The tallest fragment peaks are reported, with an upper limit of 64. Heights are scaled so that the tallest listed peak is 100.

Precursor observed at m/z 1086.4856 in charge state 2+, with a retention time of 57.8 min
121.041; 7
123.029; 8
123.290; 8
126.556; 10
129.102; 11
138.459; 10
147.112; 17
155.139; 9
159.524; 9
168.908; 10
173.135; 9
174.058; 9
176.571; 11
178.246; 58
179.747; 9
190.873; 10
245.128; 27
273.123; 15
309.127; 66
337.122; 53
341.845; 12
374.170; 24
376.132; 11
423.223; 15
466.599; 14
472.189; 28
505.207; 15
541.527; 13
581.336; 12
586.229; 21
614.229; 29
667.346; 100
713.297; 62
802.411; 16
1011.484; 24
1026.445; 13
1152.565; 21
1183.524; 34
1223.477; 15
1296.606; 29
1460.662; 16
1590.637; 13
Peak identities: 147.112 y1, 423.223 y3, 667.346 y5, 1011.484 y8, 1183.524 y10, 1296.606 y11, 174.058 b1, 337.122 b2, 614.229 b4, 713.297 b5, 129.102 y1-H2O, 273.123 b2-CH4SO, 309.127 a2, 472.189 a3, 586.229 a4, 245.128 internal-PF, 374.170 internal-EPF
Proposed sequence: (+26.02)-M(+15.99)YYNVYIGDNTEPFEFK, probability 90%
PTMs: an acetaldehyde adduct on the N-terminus and oxidation on M1 | Calculated mass: 2170.9558 Da | Precursor error: +0.4 ppm | Matched intensity: 63% | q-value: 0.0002 | Neutral mass: 2170.957 Da | Stretches of unproven order: Y3-N4, G8-D9, N10-E12, P13-F14, E15-F16

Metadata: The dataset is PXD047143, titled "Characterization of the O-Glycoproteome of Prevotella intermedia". Biological source: Prevotella intermedia ATCC 25611 = DSM 20706. Recorded for this sample: strain: ATCC 25611. The peptides come from proteins digested with trypsin. Which instrument? Orbitrap Fusion Lumos.